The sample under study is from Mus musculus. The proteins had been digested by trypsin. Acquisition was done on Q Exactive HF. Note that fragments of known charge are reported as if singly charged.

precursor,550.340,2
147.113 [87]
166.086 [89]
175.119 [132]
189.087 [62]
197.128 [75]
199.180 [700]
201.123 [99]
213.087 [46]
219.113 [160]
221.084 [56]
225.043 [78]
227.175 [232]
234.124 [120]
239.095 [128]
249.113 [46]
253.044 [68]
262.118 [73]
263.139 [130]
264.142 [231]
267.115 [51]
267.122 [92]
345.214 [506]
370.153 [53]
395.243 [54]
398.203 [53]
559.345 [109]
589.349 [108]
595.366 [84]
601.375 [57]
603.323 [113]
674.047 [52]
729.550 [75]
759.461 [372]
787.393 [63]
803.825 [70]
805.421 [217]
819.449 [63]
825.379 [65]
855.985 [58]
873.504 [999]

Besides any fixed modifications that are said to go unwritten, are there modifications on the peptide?
No, none to report.

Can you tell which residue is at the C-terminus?
It is lysine (K).

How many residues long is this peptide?
Its length is 10 residues.

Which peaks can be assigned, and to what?
y1 +K (147.11) | y3 +PT (345.21) | y5 +TL (559.35) | y7 +SL (759.46) | y8 +N (873.50) | b2 +IL (227.18) | a2 (199.18) | internal-SL (201.12)

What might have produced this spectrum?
{"ILNSLTLPTK": 0.99}

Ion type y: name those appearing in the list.
y1, y3, y5, y7 and y8.